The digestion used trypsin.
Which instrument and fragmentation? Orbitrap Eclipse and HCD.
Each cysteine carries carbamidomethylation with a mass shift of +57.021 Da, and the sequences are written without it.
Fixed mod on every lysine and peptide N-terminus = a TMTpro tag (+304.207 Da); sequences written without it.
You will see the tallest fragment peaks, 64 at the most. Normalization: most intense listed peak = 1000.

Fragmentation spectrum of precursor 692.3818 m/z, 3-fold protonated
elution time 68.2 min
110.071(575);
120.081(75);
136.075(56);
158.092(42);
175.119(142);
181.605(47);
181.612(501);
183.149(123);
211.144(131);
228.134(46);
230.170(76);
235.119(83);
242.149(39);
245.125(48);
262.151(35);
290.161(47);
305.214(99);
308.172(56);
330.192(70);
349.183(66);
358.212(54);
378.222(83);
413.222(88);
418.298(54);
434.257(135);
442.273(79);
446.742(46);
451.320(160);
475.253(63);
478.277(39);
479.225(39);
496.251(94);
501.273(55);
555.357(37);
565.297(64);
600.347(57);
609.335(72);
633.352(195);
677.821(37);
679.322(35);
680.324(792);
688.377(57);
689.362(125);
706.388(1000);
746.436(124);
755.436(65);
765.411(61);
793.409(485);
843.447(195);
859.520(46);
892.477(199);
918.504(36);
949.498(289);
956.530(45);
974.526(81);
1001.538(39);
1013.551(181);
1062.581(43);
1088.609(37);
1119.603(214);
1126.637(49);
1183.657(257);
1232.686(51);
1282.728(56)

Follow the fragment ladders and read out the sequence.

A precursor at m/z 692.3818 with charge 3+ means a neutral mass of 2074.124 Da.

y ladder, starting at 19.018 for water plus a proton, read from the C-terminus:
y1 175.119: +156.101 = R
y2 262.151: +87.032 = S
y3 349.183: +87.032 = S
y4 496.251: +147.068 = F
y5 609.335: +113.084 = L/I
y6 706.388: +97.053 = P
y7 843.447: +137.059 = H
y8 956.530: +113.083 = L/I
y9 1013.551: +57.021 = G
y10 1126.637: +113.086 = L/I
y11 1183.657: +57.020 = G
y12 1282.728: +99.071 = V
What is left from the last y ion to MH+: 792.40 = residues not identified by this step

We read the b series from the N-terminus, starting from a proton (1.007):
b1 434.257: +433.250 = E with the terminal +304.21
b2 565.297: +131.040 = M
b3 680.324: +115.027 = D
b4 793.409: +113.085 = L/I
b5 892.477: +99.068 = V
b6 949.498: +57.021 = G
b7 1062.581: +113.083 = L/I
b8 1119.603: +57.022 = G
b9 1232.686: +113.083 = L/I

The spectrum matches EMDLVGLGLHPLFSSR, whose calculated mass is 2074.121 Da. Telling L from I takes more than these masses.

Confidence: very strong, 99%
Peak identities: 110.071 immonium H, 120.081 immonium F, 158.092 y1-NH3, 175.119 y1, 183.149 int. PL-CO, 211.144 int. PL, 228.134 int. GLG, 235.119 int. HP, 245.125 y2-NH3, 262.151 y2, 305.214 intact tag, 308.172 int. GLH, 349.183 y3, 358.212 int. PLF, 413.222 y7-H2O++, 434.257 b1, 479.225 y4-NH3, 496.251 y4, 565.297 b2, 609.335 y5, 633.352 y12-NH3++, 680.324 b3, 688.377 y6-H2O, 689.362 y6-NH3, 706.388 y6, 765.411 a4, 793.409 b4, 843.447 y7, 892.477 b5, 949.498 b6, 956.530 y8, 1013.551 y9, 1062.581 b7, 1119.603 b8, 1126.637 y10, 1183.657 y11, 1232.686 b9, 1282.728 y12